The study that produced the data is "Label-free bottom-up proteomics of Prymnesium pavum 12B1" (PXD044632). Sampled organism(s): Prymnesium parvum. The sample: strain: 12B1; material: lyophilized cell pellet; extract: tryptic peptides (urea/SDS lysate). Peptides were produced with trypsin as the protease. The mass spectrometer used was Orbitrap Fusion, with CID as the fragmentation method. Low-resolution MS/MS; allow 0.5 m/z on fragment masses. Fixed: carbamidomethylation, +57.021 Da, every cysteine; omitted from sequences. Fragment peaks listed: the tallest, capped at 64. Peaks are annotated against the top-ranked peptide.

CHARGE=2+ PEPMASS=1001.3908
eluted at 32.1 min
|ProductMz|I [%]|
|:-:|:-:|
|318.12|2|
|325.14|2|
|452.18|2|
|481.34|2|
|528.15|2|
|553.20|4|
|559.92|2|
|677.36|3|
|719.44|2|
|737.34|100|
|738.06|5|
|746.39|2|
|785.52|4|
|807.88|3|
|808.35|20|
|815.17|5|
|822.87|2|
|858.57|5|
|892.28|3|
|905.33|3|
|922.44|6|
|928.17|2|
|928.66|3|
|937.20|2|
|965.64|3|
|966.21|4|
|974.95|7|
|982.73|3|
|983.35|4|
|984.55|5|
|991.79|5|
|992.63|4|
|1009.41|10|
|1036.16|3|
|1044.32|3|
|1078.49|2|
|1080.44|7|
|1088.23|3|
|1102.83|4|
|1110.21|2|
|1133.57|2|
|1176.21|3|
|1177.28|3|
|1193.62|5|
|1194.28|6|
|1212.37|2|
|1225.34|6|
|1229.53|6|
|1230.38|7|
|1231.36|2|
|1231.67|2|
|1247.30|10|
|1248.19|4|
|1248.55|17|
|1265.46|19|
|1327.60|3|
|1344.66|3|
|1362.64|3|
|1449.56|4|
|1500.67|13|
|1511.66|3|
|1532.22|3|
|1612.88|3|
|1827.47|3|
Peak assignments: 452.18 -> y3, 553.20 -> y4, 737.34 -> y6, 808.35 -> y7, 922.44 -> y8, 1009.41 -> y9, 1500.67 -> y13, 892.28 -> b9, 1080.44 -> b11, 1194.28 -> b12, 1265.46 -> b13, 1362.64 -> b14, 1449.56 -> b15, 1827.47 -> b18, 719.44 -> y6-H2O, 905.33 -> y8-NH3, 1177.28 -> b12-NH3, 1247.30 -> b13-H2O, 1248.55 -> b13-NH3, 1248.19 -> b13-H2O iso1
Potential peptides:
  GASNGDCDDTSNAPSTNYR (prob. 99%)
Modified residues: only the fixed ones
Calculated monoisotopic mass: 2000.7766 Da
Error: -4.8 ppm
Explained intensity: 61%
Cleavages seen: 10 of 18
Protein match: Leishmanolysin-like peptidase (AB1Y20_003895, A0AB34J7K5)
Residues: 478-496
Order taken from the database: G1-D6, C7-D9, N17-Y18